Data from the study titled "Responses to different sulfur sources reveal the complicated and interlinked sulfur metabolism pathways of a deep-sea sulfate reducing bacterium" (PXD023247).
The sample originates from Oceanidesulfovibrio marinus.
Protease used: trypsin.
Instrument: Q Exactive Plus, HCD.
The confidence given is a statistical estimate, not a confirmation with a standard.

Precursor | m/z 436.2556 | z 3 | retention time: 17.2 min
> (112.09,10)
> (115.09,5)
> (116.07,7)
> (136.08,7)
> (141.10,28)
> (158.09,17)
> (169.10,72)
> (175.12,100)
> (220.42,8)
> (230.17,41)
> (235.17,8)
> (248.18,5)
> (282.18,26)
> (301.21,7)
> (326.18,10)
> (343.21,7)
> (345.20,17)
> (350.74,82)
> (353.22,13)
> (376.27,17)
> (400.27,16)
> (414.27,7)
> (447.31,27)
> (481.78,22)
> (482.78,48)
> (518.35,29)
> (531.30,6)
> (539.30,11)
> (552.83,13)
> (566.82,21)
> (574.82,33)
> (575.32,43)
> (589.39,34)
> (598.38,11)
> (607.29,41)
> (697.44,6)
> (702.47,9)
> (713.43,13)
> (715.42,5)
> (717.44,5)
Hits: {"[+229.1629]-DFDK[+229.1629]PAR": 0.99}
Chemical formula: C53[13C]8H97N13[15N]2O16
Error: +0.2 ppm
Share of listed intensity explained: 59%
Backbone bonds with an ion: 5 of 6
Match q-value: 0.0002
Protein: Peptidyl-prolyl cis-trans isomerase (DQK91_06710, A0A6P1ZK03)
Residues: 168-174
Neutral mass: 1305.745 Da
Residues the ladder does not order: F2-D3
Peak labels: {"112.09": "Imm-R-NH3", "141.10": "internal PA-CO", "158.09": "y1-NH3", "169.10": "internal PA", "175.12": "y1", "230.17": "cleaved tag", "326.18": "y3-NH3", "343.21": "y3", "345.20": "b1", "350.74": "y4^2+", "481.78": "y6^2+", "482.78": "b4^2+", "531.30": "b5^2+", "566.82": "b6^2+", "607.29": "b3"}